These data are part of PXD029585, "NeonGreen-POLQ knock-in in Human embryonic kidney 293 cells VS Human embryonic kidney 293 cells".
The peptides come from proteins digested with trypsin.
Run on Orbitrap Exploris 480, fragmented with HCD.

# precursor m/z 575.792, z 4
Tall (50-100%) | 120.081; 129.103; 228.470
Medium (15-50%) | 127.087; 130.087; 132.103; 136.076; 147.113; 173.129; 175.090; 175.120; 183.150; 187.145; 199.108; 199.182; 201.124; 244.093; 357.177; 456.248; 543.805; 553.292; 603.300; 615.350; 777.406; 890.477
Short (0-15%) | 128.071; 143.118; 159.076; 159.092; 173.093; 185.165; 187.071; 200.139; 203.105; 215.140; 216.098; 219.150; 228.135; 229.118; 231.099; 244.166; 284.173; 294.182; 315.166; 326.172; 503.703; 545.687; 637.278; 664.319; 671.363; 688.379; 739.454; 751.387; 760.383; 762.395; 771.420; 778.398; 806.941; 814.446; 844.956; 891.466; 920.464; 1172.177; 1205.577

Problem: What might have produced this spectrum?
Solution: NEIVPIDSNLDAEILQDHHK (confident, 99%)

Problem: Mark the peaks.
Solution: y1 (147.113) | y2 (284.173) | y5 (664.319) | y6 (777.406) | y7 (890.477) | y10 (1205.577) | y10^2 (603.300) | y13^2 (760.383) | b2 (244.093) | b3 (357.177) | b4 (456.248) | b5 (553.292) | y1-H2O (129.103) | y1-NH3 (130.087) | y13-H2O^2 (751.387) | a2 (216.098) | internal-SNL (315.166) | internal-PID (326.172)

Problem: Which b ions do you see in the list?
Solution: b2, b3, b4 and b5.

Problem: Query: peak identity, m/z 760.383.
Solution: Peak m/z 760.383 -> y13^2: the last 13 residues (SNLDAEILQDHHK), charge 2+.

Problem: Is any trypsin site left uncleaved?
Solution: The peptide contains none.

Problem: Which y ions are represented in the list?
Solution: y1, y2, y5, y6, y7, y10 and y13.